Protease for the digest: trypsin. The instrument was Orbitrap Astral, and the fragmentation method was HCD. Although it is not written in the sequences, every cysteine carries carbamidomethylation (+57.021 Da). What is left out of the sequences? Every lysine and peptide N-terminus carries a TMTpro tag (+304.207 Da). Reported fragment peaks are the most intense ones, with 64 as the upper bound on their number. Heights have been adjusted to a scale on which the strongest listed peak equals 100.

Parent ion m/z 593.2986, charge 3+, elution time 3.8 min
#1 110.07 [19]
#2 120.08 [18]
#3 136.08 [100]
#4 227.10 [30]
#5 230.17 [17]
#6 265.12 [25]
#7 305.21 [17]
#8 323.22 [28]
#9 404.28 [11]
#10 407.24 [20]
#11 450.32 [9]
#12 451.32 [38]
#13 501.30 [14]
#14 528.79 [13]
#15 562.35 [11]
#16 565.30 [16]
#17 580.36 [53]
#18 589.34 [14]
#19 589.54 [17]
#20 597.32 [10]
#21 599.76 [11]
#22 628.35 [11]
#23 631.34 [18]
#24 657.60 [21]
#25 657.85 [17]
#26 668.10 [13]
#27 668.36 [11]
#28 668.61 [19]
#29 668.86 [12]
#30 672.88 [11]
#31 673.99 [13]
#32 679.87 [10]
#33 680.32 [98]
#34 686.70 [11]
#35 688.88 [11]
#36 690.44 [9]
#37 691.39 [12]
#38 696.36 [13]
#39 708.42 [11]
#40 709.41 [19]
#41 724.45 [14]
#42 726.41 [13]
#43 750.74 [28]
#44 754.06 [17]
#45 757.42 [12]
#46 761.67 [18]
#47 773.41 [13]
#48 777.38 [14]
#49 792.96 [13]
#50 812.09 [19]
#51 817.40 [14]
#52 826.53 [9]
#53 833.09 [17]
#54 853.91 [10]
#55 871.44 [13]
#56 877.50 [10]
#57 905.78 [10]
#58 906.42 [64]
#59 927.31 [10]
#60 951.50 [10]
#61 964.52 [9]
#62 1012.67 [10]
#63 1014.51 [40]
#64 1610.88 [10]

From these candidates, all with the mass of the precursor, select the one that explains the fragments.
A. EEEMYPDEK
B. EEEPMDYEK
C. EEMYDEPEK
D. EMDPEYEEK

Candidate D. Tally of matched b and y ions: 2 for A, 2 for B, 2 for C and 7 for D.

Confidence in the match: firm
Peak annotations:
m/z 136.08: immonium Y
m/z 305.21: whole tag
m/z 451.32: y1
m/z 562.35: y2-H2O
m/z 565.30: b2
m/z 580.36: y2
m/z 680.32: b3
m/z 691.39: y3-H2O
m/z 709.41: y3
m/z 777.38: b4
m/z 906.42: b5